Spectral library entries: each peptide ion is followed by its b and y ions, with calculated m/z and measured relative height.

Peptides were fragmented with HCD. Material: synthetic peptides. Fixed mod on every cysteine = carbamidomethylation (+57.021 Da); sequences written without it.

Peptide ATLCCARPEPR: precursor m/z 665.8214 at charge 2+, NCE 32
272.172[1.000] (y2); 1059.471[0.670] (b9); 498.267[0.120] (y4); 175.119[0.090] (y1); 833.376[0.090] (b7); 173.092[0.040] (b2); 1156.524[0.020] (b10); 579.779[0.010] (y9^2); 630.303[0.010] (y10^2); 885.436[0.010] (y7)

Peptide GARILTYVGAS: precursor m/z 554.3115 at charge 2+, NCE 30
931.536[1.000] (b9); 775.446[0.940] (b7); 874.515[0.870] (b8); 106.050[0.400] (y1); 129.066[0.320] (b2); 177.087[0.290] (y2); 612.383[0.220] (b6); 466.272[0.210] (b9^2); 511.335[0.150] (b5); 1002.573[0.150] (b10);
234.108[0.130] (y3); 437.761[0.130] (b8^2); 333.177[0.120] (y4); 388.227[0.120] (b7^2); 285.167[0.030] (b3); 525.801[0.030] (y10^2); 398.251[0.020] (b4); 490.282[0.020] (y9^2); 496.240[0.020] (y5)

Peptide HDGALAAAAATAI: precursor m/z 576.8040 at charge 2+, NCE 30
389.696[1.000] (b9^2); 707.347[0.868] (b8); 354.177[0.838] (b8^2); 778.384[0.838] (b9); 849.421[0.485] (b10); 203.139[0.456] (y2); 425.214[0.456] (b10^2); 636.310[0.441] (b7); 475.738[0.309] (b11^2); 132.102[0.235] (y1);
950.469[0.235] (b11); 565.273[0.206] (b6); 304.187[0.118] (y3); 1021.506[0.088] (b12); 318.659[0.074] (b7^2)

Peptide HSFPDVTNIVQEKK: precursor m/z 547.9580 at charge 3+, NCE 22
631.377[1.000] (y5); 584.246[0.600] (b5); 683.315[0.600] (b6); 529.814[0.400] (y9^2); 898.405[0.400] (b8); 506.248[0.333] (b9^2); 709.388[0.333] (y12^2); 752.904[0.333] (y13^2); 858.504[0.333] (y7); 275.208[0.267] (y2);
392.685[0.267] (b7^2); 429.756[0.267] (y7^2); 480.280[0.267] (y8^2); 532.309[0.267] (y4); 635.854[0.267] (y11^2); 684.333[0.267] (b12^2); 744.461[0.267] (y6); 147.113[0.200] (y1); 225.098[0.200] (b2); 342.161[0.133] (b6^2);
372.167[0.133] (b3); 372.734[0.133] (y6^2); 784.362[0.133] (b7); 959.552[0.133] (y8); 1011.489[0.133] (b9); 404.250[0.067] (y3); 449.706[0.067] (b8^2); 555.783[0.067] (b10^2); 619.812[0.067] (b11^2)

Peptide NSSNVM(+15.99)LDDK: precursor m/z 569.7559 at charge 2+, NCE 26
937.430[1.000] (y8); 202.082[0.600] (b2); 637.286[0.540] (y5); 850.398[0.530] (y7); 736.355[0.340] (y6); 490.251[0.270] (y4); 512.734[0.250] (y9^2); 262.140[0.230] (y2); 377.167[0.230] (y3); 147.113[0.160] (y1);
1024.462[0.130] (y9); 502.226[0.110] (b5); 469.218[0.080] (y8^2); 403.157[0.070] (b4); 425.702[0.040] (y7^2); 877.372[0.040] (b8); 992.399[0.030] (b9)

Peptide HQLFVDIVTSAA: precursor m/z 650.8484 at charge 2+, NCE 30
853.457[1.000] (b7); 740.373[0.530] (b6); 427.232[0.300] (b7^2); 952.525[0.300] (b8); 161.092[0.270] (y2); 476.766[0.240] (b8^2); 527.290[0.140] (b9^2); 625.346[0.130] (b5); 248.124[0.100] (y3); 349.172[0.100] (y4);
379.209[0.100] (b3); 1035.572[0.090] (y10); 370.690[0.060] (b6^2); 526.277[0.060] (b4); 1053.573[0.050] (b9); 266.125[0.030] (b2)

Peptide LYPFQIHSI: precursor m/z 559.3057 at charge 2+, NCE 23
421.232[1.000] (y7^2); 841.457[0.610] (y7); 277.155[0.190] (b2); 493.758[0.080] (b8^2); 502.764[0.070] (y8^2); 132.102[0.060] (y1); 597.336[0.040] (y5); 744.404[0.040] (y6); 986.509[0.040] (b8); 219.134[0.030] (y2);
356.193[0.020] (y3)

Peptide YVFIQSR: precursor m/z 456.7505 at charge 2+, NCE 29
650.362[1.000] (y5); 503.294[0.180] (y4); 263.139[0.150] (b2); 390.210[0.140] (y3); 749.430[0.090] (y6); 175.119[0.030] (y1); 262.151[0.020] (y2); 410.207[0.020] (b3); 325.685[0.010] (y5^2)

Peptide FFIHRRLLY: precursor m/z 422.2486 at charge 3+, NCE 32
559.335[1.000] (y8^2); 485.801[0.580] (y7^2); 429.259[0.130] (y6^2); 182.081[0.060] (y1); 564.350[0.030] (y4); 408.249[0.020] (y3); 295.165[0.010] (y2); 360.729[0.010] (y5^2)

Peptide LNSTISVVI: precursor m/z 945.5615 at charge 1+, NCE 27
416.214[1.000] (b4); 715.398[0.585] (b7); 529.298[0.561] (b5); 228.134[0.488] (b2); 814.467[0.390] (b8); 315.166[0.317] (b3); 616.330[0.317] (b6); 231.170[0.268] (y2); 530.355[0.122] (y5)

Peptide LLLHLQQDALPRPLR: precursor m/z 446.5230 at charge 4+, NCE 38
411.769[1.000] (y7^2); 653.883[0.900] (y11^2); 597.341[0.540] (y10^2); 481.944[0.350] (y12^3); 175.119[0.300] (y1); 533.312[0.210] (y9^2); 385.256[0.180] (y3); 319.708[0.130] (y5^2); 469.283[0.120] (y8^2); 722.413[0.110] (y12^2);
638.410[0.090] (y5); 227.175[0.080] (b2); 376.250[0.060] (y6^2); 477.318[0.040] (b4); 822.531[0.030] (y7); 519.639[0.020] (y13^3); 937.558[0.020] (y8); 1065.616[0.020] (y9); 751.494[0.010] (y6)